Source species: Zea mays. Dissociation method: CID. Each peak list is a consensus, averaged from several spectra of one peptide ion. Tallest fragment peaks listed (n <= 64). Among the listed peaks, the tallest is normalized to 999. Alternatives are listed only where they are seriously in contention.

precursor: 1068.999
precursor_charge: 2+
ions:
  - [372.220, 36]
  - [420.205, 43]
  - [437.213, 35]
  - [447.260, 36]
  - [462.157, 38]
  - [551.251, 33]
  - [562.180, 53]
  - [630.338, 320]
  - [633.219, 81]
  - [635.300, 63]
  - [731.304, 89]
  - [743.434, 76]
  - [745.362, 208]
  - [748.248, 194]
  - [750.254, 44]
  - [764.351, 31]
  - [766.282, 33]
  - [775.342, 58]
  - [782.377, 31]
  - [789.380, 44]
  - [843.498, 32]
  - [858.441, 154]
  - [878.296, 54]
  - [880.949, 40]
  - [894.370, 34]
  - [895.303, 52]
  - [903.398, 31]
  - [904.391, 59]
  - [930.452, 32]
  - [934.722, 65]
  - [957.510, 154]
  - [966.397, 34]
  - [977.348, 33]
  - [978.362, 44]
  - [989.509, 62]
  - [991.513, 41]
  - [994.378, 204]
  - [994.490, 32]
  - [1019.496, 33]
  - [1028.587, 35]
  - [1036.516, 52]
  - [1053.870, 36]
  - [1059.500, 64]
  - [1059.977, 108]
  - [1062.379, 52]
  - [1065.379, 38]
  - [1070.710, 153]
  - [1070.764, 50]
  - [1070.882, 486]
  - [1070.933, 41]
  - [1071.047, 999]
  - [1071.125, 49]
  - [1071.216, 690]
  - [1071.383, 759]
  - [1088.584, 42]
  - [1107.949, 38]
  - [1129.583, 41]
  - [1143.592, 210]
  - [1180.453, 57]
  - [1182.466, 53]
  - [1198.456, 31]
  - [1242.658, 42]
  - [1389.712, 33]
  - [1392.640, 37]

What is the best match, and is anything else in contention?
1. C[+57.0215]AENSADFVWVLDPIDGTK, secure, 99%

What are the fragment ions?
y(4) = 420.205, b(5) = 562.180, y(6) = 630.338, b(6) = 633.219, y(7) = 745.362, b(7) = 748.248, y(8) = 858.441, b(8)-NH3 = 878.296, b(8) = 895.303, y(9) = 957.510, a(9) = 966.397, b(9)-NH3 = 977.348, b(9) = 994.378, precursor-H2O++ = 1059.977, y(10) = 1143.592, b(10) = 1180.453, y(11) = 1242.658, y(12) = 1389.712

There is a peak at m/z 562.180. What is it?
That's b(5) at m/z 562.180, in other words the first 5 residues (CAENS), charge 1+.

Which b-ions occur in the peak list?
b5, b6, b7, b8, b9 and b10.

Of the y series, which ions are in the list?
y4, y6, y7, y8, y9, y10, y11 and y12.